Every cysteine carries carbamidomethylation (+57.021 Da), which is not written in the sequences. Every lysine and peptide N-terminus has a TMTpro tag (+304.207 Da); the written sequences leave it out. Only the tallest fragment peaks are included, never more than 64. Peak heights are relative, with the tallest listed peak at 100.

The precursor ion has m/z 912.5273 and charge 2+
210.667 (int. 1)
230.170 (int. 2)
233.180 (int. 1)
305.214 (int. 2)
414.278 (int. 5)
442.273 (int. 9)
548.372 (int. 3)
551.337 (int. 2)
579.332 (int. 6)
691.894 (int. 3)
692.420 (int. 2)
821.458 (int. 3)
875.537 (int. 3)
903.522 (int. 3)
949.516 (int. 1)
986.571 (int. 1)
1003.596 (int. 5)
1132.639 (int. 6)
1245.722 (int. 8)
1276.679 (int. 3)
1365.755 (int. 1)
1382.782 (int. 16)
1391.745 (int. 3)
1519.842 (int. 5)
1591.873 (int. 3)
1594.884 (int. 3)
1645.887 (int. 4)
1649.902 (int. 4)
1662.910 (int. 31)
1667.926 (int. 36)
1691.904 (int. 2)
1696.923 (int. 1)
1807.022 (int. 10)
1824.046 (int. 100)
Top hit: HHLEQGGGRPK
Confidence in the match: almost certain, 99%
Formula: C67[13C]14H132N22[15N]4O21; Calculated monoisotopic mass: 1823.0411 Da; Intensity explained: 63%; From protein: Fibronectin (FN1, A0A9F5IAW4); Residues: 1483-1493; Species: Python bivittatus; Residues the ladder does not order: G6-R9, P10-K11
Annotation:
mz,ion
305.214,tag ion
414.278,a1
442.273,b1
548.372,y2
551.337,a2
579.332,b2
691.894,y10++
692.420,b3
821.458,b4
875.537,y6
903.522,prec-H2O++
949.516,b5
986.571,y7-NH3
1003.596,y7
1132.639,y8
1245.722,y9
1276.679,b9
1365.755,y10-NH3
1382.782,y10
1824.046,prec

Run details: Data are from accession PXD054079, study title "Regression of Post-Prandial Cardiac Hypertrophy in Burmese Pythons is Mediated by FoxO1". Taxon: Python bivittatus. Recorded for this sample: material: heart ventricle tissue; mixed: pooled feeding timepoints (TMT multiplex). Digestion protease: trypsin. Instrument for these spectra: Q Exactive HF-X. The software merged each recognised isotope cluster into one peak at charge 1.